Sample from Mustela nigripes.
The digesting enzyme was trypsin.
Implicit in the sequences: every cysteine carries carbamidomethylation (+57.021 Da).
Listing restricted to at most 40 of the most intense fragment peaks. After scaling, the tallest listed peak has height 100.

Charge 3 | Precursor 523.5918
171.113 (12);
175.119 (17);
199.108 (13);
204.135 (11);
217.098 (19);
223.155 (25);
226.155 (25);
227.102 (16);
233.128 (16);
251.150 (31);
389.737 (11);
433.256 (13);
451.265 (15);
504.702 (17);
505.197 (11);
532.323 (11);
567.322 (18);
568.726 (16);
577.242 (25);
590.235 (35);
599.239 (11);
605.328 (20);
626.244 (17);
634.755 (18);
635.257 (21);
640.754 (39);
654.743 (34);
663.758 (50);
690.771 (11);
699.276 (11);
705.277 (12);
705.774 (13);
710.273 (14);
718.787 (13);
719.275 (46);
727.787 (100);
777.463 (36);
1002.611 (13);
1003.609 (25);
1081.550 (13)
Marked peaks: 204.135 -> y2 +GK, 605.328 -> y6, 1081.550 -> y10
Best match: FNPETDFLTGKDGK
Estimated confidence: low, 60%
Runners-up: none found
Looks chimeric with: HLISVPYKFPKPLYTKR (4+, m/z 522.56): 175.119 -> y1, 251.150 -> b2, 451.265 -> b4, 567.322 -> y4, 777.463 -> y6, 1002.611 -> y8